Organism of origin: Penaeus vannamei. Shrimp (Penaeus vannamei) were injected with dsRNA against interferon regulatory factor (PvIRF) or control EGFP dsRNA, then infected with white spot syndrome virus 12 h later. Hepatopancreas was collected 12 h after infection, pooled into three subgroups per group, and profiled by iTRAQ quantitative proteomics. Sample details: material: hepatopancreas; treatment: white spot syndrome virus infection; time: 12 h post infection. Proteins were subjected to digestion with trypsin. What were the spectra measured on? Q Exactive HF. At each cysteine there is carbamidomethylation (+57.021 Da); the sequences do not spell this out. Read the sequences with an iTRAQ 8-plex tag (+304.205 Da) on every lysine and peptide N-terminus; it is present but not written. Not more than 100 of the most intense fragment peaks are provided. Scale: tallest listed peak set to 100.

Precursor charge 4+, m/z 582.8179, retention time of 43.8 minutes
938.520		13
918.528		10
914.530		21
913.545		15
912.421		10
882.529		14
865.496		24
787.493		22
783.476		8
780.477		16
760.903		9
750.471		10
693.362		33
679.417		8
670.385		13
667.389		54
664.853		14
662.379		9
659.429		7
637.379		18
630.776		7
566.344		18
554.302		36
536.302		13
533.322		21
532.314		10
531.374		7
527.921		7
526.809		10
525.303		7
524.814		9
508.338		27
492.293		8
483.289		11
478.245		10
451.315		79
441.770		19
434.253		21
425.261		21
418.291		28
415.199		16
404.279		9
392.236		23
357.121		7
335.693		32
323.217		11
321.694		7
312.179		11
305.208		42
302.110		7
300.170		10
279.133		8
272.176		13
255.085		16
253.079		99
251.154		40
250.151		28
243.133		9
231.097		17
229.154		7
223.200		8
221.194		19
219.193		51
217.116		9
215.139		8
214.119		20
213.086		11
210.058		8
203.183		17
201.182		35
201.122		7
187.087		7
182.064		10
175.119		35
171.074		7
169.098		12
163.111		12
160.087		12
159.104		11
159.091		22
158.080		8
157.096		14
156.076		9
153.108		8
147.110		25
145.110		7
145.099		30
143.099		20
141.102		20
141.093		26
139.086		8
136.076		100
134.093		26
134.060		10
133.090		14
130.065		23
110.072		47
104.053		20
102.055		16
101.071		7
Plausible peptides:
1. EVHLVTTEDGYILELHR (prob. 99%)
Mods: only the fixed ones
Calculated mass: 2327.2428 Da
Precursor mass error: -0.1 ppm
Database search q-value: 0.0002
Protein match: Lipase (C7M84_000269, A0A3R7MMP8)
Species: Penaeus vannamei
Residues the ladder does not order: T7-D9
Labelled peaks:
mz,ion
102.055,immonium E
110.072,immonium H
136.076,immonium Y
175.119,y1
312.179,y2
335.693,b3++
392.236,b4++
425.261,y3
434.253,b1
441.770,b5++
483.289,b6-H2O++
492.293,b6++
533.322,b2
536.302,y4-H2O
554.302,y4
664.853,b9++
667.389,y5
670.385,b3
693.362,b10++
780.477,y6
783.476,b4
882.529,b5